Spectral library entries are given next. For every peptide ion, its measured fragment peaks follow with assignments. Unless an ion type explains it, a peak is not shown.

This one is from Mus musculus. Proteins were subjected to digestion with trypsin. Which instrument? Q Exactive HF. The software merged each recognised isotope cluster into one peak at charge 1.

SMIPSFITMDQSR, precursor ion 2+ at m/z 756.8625
157.10;0.03 int(PS-CO)
175.12;0.07 y1
185.09;0.06 int(PS)
191.08;0.05 a2
219.08;0.26 b2
262.15;0.05 y2
332.16;0.04 b3
636.28;0.05 y5
737.32;0.11 y6
997.48;0.12 y8
1181.56;1.00 y10
How sure: 99%

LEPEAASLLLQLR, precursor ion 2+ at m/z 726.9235
175.12;0.04 y1
215.14;0.29 a2
243.13;0.07 b2
298.14;0.27 int(PEA)
642.43;0.20 y5
755.51;0.06 y6
842.55;0.25 y7
913.58;0.25 y8
984.62;0.58 y9
1210.71;1.00 y11
How sure: 99%